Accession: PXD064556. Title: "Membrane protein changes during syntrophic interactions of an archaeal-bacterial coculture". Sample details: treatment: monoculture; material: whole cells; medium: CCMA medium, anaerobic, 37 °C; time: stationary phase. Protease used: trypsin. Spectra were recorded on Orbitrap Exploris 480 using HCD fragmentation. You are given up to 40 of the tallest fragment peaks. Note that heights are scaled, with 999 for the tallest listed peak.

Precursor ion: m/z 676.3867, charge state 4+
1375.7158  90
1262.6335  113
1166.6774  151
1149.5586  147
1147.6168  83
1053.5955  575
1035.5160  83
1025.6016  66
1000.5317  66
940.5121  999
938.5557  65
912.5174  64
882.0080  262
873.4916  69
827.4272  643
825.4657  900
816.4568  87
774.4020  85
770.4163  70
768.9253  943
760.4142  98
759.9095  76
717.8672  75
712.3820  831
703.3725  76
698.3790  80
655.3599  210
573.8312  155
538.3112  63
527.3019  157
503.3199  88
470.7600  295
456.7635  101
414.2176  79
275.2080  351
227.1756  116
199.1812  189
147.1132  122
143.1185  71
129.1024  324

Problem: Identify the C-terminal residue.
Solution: Lysine [K].

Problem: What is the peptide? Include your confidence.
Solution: GIERELELIILNYALSRTDIDKK (confidence 99%)

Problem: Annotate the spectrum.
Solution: y(1)-H2O+ at 129.1024, a(2)+ at 143.1185, y(1)+ at 147.1132, int(LI-CO) at 199.1812, int(LI) at 227.1756, y(2)+ at 275.2080, b(7)++ at 414.2176, b(8)++ at 470.7600, y(4)+ at 503.3199, b(9)++ at 527.3019, y(9)++ at 538.3112, y(10)++ at 573.8312, y(11)++ at 655.3599, b(6)+ at 698.3790, y(12)-H2O++ at 703.3725, y(12)++ at 712.3820, y(13)-NH3++ at 760.4142, y(13)++ at 768.9253, y(14)-H2O++ at 816.4568, y(14)++ at 825.4657, b(7)+ at 827.4272, y(15)-NH3++ at 873.4916, y(15)++ at 882.0080, a(8)+ at 912.5174, y(16)++ at 938.5557, b(8)+ at 940.5121, a(9)+ at 1025.6016, b(9)+ at 1053.5955, b(10)+ at 1166.6774